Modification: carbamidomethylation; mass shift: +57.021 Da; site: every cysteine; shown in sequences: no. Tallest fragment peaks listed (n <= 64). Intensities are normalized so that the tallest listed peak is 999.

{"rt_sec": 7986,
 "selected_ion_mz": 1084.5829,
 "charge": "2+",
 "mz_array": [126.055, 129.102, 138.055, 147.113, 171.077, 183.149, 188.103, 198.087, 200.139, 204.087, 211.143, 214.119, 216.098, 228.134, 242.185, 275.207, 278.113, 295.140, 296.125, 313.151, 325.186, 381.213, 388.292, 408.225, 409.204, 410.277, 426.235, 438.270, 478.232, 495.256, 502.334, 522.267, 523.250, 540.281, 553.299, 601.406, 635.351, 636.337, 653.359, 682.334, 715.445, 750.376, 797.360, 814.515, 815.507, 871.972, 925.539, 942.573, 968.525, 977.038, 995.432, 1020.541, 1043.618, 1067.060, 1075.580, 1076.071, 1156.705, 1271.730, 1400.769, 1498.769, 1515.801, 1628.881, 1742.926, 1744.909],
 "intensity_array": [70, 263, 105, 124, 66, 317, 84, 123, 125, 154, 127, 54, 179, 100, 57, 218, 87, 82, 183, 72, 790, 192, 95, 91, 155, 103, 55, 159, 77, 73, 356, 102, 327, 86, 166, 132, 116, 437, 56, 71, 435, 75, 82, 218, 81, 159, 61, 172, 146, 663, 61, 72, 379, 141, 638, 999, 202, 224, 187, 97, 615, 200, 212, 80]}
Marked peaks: 129.10 [y1-H2O], 147.11 [y1], 183.15 [internal-PI-CO], 188.10 [a2], 198.09 [b2-H2O], 200.14 [internal-IN-CO], 211.14 [internal-PI], 214.12 [internal-VN], 216.10 [b2], 228.13 [internal-IN], 242.19 [internal-LK], 275.21 [y2], 295.14 [b3-H2O], 296.13 [b3-NH3], 313.15 [b3], 325.19 [internal-PIN], 388.29 [y3], 408.23 [b4-H2O], 409.20 [b4-NH3], 426.24 [b4], 438.27 [internal-PINI], 502.33 [y4], 522.27 [b5-H2O], 523.25 [b5-NH3], 540.28 [b5], 553.30 [internal-PINID], 601.41 [y5], 635.35 [b6-H2O], 636.34 [b6-NH3], 653.36 [b6], 715.45 [y6], 750.38 [b7-H2O], 814.52 [y7], 871.97 [y15(2+)], 925.54 [y8-NH3], 942.57 [y8], 968.53 [y17-NH3(2+)], 977.04 [y17(2+)], 995.43 [b9-NH3], 1043.62 [y9], 1075.58 [parent-H2O(2+)], 1076.07 [parent-NH3(2+)], 1156.71 [y10], 1271.73 [y11], 1400.77 [y12], 1498.77 [y13-NH3], 1515.80 [y13], 1628.88 [y14], 1742.93 [y15]
Candidate: QSPINIDEDLTQVNVNLKK (prob. 99%)
Modified residues: none | Molecular formula: C93H158N26O33 | Error: +1.3 ppm | Cleavages seen: 17 of 18 | Observed mass: 2167.151 Da

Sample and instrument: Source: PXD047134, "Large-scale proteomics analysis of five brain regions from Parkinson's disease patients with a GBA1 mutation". In terms of species, the sample is from Homo sapiens. Sample details: material: brain tissue; clinical group: idiopathic Parkinson's disease. Proteolysis was carried out with trypsin. Tandem mass spectra were obtained on Q Exactive HF by means of HCD fragmentation.